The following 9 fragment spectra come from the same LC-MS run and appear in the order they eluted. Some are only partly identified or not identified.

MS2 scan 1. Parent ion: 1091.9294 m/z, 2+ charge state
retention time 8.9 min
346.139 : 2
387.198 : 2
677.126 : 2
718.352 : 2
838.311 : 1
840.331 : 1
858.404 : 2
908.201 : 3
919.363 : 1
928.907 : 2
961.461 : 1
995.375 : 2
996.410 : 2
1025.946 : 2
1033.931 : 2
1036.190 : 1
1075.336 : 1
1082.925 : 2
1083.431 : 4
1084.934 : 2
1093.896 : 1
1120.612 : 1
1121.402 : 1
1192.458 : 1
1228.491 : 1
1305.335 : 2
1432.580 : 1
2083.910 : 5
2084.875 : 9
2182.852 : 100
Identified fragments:
mz,ion
2182.852,precursor
1083.431,precursor-NH3++
1082.925,precursor-H2O++
346.139,b4
858.404,y10-H3PO4
718.352,y8
919.363,y21++
838.311,b10
1432.580,y16
Peptide candidates:
#1 SSGNSSSSGSGSGSTS[Phospho]AGSSSPGAR - 0.30
#2 SSGNSSSSGSGSGS[Phospho]TSAGSSSPGAR - 0.05
#3 SSGNSSSSGSGS[Phospho]GSTSAGSSSPGAR - 0.05
#4 SSGNSSSSGSGSGSTSAGSSS[Phospho]PGAR - 0.05
#5 something unlisted - 0.55

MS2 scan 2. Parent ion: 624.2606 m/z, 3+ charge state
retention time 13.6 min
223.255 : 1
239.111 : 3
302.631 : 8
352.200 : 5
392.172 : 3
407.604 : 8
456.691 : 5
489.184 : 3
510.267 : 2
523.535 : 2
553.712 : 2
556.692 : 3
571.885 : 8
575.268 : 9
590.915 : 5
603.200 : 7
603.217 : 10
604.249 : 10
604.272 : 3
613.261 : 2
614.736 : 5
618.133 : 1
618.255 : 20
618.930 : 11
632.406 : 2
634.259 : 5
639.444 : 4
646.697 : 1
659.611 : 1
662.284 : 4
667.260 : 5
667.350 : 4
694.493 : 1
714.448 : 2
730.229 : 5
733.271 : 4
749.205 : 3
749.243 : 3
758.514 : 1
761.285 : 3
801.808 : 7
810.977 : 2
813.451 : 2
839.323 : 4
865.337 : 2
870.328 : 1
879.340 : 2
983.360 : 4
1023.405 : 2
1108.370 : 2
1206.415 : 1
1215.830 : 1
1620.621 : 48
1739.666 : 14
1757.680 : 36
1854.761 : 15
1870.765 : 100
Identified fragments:
mz,ion
1870.765,precursor
1620.621,y13
1757.680,y14
618.255,precursor-H2O+++
1739.666,y14-H2O
604.249,y5
603.217,y9++
302.631,y5++
801.808,y13-H2O++
667.260,y10++
634.259,b10++
352.200,b3
392.172,y3
489.184,y4-H2O
865.337,y7
879.340,y14++
1108.370,y8
870.328,y14-H2O++
Peptide candidates:
#1 IHTGEKPY[Phospho]TC[Carbamidomethyl]PDC[Carbamidomethyl]GR - 0.99

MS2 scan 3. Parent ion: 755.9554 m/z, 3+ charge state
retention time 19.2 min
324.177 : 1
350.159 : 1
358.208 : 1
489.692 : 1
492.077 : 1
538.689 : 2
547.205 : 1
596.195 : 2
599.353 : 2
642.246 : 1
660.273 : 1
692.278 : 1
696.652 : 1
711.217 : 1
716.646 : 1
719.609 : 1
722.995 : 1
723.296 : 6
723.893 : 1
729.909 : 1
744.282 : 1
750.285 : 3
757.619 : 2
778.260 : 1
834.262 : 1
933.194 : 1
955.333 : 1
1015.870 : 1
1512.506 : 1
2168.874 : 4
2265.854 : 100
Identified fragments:
mz,ion
2265.854,precursor
723.296,precursor-H3PO4+++
750.285,precursor-NH3+++
596.195,b8++
599.353,y5
538.689,b7++
711.217,b10++
489.692,b7-H3PO4++
547.205,b8-H3PO4++
358.208,y3
834.262,b12++
Peptide candidates:
#1 HKRS[Phospho]Y[Phospho]EDDDDMDLQPNK - 0.90

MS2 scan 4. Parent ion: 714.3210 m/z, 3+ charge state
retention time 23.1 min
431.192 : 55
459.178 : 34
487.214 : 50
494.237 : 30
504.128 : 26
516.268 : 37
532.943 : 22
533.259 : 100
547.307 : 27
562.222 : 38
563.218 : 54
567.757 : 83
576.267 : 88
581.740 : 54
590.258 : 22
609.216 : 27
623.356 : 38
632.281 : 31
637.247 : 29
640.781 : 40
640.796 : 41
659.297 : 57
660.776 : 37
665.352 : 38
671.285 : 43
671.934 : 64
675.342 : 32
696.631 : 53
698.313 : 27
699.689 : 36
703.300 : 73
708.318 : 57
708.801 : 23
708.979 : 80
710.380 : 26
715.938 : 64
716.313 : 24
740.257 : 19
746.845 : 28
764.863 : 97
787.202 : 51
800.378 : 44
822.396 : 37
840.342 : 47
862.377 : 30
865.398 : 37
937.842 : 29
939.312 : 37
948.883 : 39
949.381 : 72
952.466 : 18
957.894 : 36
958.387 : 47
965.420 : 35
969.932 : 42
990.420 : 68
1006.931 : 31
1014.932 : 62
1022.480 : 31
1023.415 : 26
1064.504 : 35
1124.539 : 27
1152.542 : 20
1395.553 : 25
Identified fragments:
mz,ion
576.267,b10++
567.757,b10-NH3++
949.381,y16-NH3++
990.420,y8
708.318,precursor-H2O+++
431.192,y7++
640.796,b11++
948.883,y16-H2O++
822.396,b7
957.894,y16++
1064.504,b9
675.342,b6-H2O
632.281,b11-NH3++
547.307,y5
Peptide candidates:
#1 LLEAHEEQNSEAY[Phospho]TEAVK - 0.90

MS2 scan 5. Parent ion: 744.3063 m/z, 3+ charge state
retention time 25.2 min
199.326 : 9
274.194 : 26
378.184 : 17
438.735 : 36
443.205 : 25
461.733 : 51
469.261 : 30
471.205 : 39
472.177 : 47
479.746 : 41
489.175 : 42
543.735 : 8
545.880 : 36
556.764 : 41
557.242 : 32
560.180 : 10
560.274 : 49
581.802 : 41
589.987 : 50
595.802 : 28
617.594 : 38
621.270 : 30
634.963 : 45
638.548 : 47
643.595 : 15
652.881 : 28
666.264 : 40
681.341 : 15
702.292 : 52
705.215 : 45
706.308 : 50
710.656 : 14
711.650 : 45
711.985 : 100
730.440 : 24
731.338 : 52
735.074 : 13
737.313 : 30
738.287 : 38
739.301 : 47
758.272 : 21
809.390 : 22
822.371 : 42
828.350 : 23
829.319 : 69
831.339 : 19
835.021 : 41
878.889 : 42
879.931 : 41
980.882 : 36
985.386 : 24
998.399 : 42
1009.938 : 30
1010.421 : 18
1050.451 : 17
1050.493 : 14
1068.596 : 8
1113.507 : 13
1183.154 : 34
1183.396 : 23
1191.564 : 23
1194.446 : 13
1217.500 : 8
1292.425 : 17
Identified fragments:
mz,ion
711.985,precursor-H3PO4+++ M+1
829.319,y7
731.338,y7-H3PO4
461.733,b8++
560.274,b10-H3PO4++
472.177,y8++
711.650,precursor-H3PO4+++
878.889,b16-H2O++
737.313,b13++
595.802,b11-H3PO4++
809.390,b7
758.272,y6
1010.421,y18-H3PO4++
1292.425,y11-NH3
1217.500,b10
Peptide candidates:
#1 IHVSDQELQS[Phospho]ANASVDDS[Phospho]R - 0.60
#2 IHVSDQELQS[Phospho]ANAS[Phospho]VDDSR - 0.25

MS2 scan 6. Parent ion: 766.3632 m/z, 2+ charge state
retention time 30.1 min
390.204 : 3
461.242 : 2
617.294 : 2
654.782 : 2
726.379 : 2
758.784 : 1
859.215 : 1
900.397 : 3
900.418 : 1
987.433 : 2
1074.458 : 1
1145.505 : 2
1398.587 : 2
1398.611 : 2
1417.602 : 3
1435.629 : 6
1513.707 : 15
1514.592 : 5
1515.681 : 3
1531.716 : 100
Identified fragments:
mz,ion
1531.716,precursor
Peptide candidates:
#1 RTTY[Phospho]LVLDEADR - 0.35
#2 RTT[Phospho]YLVLDEADR - 0.10
#3 RT[Phospho]TYLVLDEADR - 0.10
#4 something unlisted - 0.45

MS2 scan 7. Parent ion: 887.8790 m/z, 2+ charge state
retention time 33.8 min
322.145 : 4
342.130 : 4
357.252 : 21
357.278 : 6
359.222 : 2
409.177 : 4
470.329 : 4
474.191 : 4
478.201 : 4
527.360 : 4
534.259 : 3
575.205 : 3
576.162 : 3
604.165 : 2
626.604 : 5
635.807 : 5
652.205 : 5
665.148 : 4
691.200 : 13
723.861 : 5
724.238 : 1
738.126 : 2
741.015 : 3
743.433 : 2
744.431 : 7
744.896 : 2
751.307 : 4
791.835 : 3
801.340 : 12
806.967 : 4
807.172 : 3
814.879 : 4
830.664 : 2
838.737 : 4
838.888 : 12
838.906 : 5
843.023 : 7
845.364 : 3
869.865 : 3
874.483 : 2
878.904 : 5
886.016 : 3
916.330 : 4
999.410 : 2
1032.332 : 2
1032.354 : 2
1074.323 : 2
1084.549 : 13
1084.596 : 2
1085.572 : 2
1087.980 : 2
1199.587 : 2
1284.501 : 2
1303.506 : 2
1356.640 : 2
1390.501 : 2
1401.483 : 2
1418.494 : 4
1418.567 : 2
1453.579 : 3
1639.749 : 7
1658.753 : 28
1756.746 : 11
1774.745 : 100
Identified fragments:
mz,ion
1774.745,precursor
357.252,y3
691.200,b6
1084.549,y10
838.888,precursor-H3PO4++
470.329,y4
1418.494,b13
322.145,b3
527.360,y5
409.177,b4
478.201,b5-H3PO4
342.130,internal PDE
576.162,b5
791.835,y14-H2O++
534.259,y10-NH3++
1032.332,b9
743.433,y7
1199.587,y11
Peptide candidates:
#1 SSFSS[Phospho]DPDESEGIPLK - 0.85
#2 SSFS[Phospho]SDPDESEGIPLK - 0.10

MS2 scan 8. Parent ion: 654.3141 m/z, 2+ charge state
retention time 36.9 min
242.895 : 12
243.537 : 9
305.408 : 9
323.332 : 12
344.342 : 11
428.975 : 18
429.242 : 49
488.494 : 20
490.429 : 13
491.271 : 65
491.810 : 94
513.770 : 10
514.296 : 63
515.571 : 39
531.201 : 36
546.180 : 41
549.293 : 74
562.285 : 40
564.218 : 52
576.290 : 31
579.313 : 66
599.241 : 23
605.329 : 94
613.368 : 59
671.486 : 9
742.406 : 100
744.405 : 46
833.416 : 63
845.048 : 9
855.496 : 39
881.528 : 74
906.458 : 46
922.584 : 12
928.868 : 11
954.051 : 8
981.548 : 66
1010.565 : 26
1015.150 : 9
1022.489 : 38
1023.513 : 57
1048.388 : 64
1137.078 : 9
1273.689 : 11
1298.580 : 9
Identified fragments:
mz,ion
742.406,y6
605.329,precursor-H3PO4++
981.548,y9-H3PO4
491.271,y9-H3PO4++
514.296,y4
613.368,y5
855.496,y7
1022.489,y8
Peptide candidates:
#1 IDGS[Phospho]LEVPLER - 0.99

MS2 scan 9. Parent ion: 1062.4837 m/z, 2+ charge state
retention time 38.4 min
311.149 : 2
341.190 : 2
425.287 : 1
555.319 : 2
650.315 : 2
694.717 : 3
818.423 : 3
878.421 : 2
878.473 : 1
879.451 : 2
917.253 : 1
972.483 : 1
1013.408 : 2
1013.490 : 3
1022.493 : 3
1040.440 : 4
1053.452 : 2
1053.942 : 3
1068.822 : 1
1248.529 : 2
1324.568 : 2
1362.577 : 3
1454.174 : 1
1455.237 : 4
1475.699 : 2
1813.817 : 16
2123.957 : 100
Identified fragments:
mz,ion
2123.957,precursor
1813.817,y15
1013.490,precursor-H3PO4++
818.423,y7
878.421,b7
650.315,b5
Peptide candidates:
#1 FYPLEIDY[Phospho]GQDEEAVKK - 0.90

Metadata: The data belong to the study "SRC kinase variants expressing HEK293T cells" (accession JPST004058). Sample source (organism): Homo sapiens. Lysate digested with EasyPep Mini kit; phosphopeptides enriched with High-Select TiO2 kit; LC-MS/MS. Recorded for this sample: strain: HEK293T; material: cell lysate; extract: TiO2 phosphopeptide enrichment. Proteolysis: trypsin.